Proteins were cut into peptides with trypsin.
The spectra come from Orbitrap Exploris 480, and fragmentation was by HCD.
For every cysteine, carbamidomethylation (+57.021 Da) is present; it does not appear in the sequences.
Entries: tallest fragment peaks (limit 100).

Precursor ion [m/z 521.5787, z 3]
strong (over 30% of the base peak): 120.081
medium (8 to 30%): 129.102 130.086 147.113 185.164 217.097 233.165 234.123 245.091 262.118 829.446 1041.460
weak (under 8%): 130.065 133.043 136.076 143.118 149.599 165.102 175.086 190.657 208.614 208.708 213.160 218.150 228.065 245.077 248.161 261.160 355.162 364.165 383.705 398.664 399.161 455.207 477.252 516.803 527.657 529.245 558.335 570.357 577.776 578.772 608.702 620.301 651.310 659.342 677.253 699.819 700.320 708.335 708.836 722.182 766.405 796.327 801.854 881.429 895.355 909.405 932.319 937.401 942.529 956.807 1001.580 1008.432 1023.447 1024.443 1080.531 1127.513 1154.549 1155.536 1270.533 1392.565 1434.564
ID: FNFLCDMRNFAK
Confidence in the match: very high
Mods: only the fixed ones
Backbone bonds with an ion: 8 of 11
Neutral mass: 1561.714 Da
Annotated peaks: 120.081 immonium F | 129.102 y1-18 | 130.086 y1-17 | 133.043 immonium C(cam) | 147.113 y1 | 218.150 y2 | 233.165 FL-28 internal | 234.123 a2 | 245.091 b2-17 | 261.160 FL internal | 262.118 b2 | 383.705 y6(2+) | 577.776 y9(2+) | 651.310 y10(2+) | 708.335 y11(2+) | 708.836 y11(2+) iso1 | 766.405 y6 | 881.429 y7 | 1023.447 y8-18 | 1024.443 y8-17 | 1041.460 y8 | 1154.549 y9